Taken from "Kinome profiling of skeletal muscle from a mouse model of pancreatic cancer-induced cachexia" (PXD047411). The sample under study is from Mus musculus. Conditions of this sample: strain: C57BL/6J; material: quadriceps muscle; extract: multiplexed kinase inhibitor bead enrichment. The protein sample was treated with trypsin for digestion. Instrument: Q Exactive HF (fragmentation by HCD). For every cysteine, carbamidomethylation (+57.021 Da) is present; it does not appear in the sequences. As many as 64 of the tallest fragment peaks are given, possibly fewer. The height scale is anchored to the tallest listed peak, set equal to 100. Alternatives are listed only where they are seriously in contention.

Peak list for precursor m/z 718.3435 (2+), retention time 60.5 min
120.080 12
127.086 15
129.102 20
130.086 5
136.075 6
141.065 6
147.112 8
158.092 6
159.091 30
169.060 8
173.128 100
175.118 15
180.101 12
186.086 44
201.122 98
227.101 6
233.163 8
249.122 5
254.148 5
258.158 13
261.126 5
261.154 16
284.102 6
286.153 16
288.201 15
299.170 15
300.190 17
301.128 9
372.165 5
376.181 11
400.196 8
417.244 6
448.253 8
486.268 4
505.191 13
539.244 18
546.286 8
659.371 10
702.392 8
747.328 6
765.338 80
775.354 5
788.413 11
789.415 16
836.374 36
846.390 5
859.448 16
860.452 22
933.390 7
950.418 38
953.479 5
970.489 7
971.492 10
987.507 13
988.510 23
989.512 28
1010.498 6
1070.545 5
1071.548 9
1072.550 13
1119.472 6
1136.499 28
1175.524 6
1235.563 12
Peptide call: TVVWNAPEYDGGK (prob. 0.99)
Share of listed intensity explained: 65%
Bond coverage: 9 of 12
Protein's organism: Mus musculus
Observed mass: 1434.672 Da
Peak annotations:
129.10	y1-H2O
130.09	y1-NH3
136.08	imm(Y)
147.11	y1
158.09	internal NA-CO
159.09	imm(W)
173.13	a2
186.09	internal NA
201.12	b2
227.10	internal PE
258.16	internal VW-CO
261.15	y3
286.15	internal VW
300.19	b3
301.13	internal WN
372.17	internal WNA
376.18	y4
400.20	internal VWN
486.27	b4
505.19	internal PEYD
539.24	y5
747.33	y7-H2O
765.34	y7
836.37	y8
933.39	y9-NH3
950.42	y9
1119.47	y10-NH3
1136.50	y10
1175.52	b10
1235.56	y11